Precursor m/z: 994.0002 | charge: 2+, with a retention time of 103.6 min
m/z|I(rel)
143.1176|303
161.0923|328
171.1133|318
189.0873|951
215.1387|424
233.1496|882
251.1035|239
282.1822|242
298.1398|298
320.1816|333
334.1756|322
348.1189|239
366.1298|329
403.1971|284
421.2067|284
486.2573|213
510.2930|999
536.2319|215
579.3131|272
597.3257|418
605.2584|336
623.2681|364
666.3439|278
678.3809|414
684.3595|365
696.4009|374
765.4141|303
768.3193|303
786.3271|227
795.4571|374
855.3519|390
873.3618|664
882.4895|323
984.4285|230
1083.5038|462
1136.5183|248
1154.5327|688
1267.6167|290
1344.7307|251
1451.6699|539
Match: AVYSDSYSPIALDSVVSTL [very strong]
Modified residues: none
Matched intensity: 76%
Backbone bonds with an ion: 12 of 18
Observed mass: 1985.986 Da
What each peak is: 143.1176 -> a2 | 161.0923 -> internal ST-CO | 171.1133 -> b2 | 189.0873 -> internal ST | 215.1387 -> y2-H2O | 233.1496 -> y2 | 251.1035 -> internal YS | 282.1822 -> internal PIA | 320.1816 -> y3 | 334.1756 -> b3 | 348.1189 -> internal YSD-H2O | 366.1298 -> internal YSD | 403.1971 -> b4-H2O | 421.2067 -> b4 | 510.2930 -> internal PIALD | 536.2319 -> b5 | 597.3257 -> internal PIALDS | 605.2584 -> b6-H2O | 623.2681 -> b6 | 768.3193 -> b7-H2O | 786.3271 -> b7 | 855.3519 -> b8-H2O | 873.3618 -> b8 | 1083.5038 -> b10 | 1136.5183 -> b11-H2O | 1154.5327 -> b11 | 1267.6167 -> b12 | 1451.6699 -> b14-H2O

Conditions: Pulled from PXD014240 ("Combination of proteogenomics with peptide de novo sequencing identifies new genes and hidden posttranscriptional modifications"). Origin (species): Sordaria macrospora. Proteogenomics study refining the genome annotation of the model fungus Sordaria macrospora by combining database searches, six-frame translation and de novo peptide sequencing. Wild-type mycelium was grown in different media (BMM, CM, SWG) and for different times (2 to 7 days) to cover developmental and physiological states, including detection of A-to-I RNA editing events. Sample details: strain: R19027 (wild type); genotype: wild type; genome: PRJNA391581; material: mycelium; time: 7 days; medium: BMM liquid medium; method: trypsin digestion, pH 8. Proteins were subjected to digestion with trypsin.